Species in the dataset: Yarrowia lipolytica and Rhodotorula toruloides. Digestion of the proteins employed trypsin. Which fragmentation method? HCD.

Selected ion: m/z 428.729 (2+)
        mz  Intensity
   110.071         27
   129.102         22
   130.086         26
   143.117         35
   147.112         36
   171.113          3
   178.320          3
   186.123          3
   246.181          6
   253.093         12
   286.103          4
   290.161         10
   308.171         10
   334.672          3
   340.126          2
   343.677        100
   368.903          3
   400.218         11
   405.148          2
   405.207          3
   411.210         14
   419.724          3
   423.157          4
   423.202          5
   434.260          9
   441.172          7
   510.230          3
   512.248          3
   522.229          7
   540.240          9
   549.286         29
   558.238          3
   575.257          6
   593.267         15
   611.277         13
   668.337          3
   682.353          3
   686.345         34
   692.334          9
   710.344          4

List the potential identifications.
GLHDSTVK
Confidence: secure, 99%

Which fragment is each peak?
[(343.677, "y6^2+"), (147.112, "y1"), (143.117, "a2"), (686.345, "y6"), (549.286, "y5"), (110.071, "Imm-H"), (130.086, "y1-17"), (129.102, "y1-18"), (593.267, "b6-18"), (611.277, "b6"), (253.093, "int(HD)"), (400.218, "y7^2+"), (290.161, "b3-18"), (308.171, "b3"), (434.260, "y4"), (692.334, "b7-18"), (441.172, "int(HDST)"), (246.181, "y2"), (423.202, "b4"), (710.344, "b7"), (510.230, "b5"), (334.672, "y6-18^2+"), (419.724, "parent-18^2+"), (171.113, "b2"), (682.353, "a7"), (668.337, "y6-18"), (340.126, "int(HDS)")]

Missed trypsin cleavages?
No.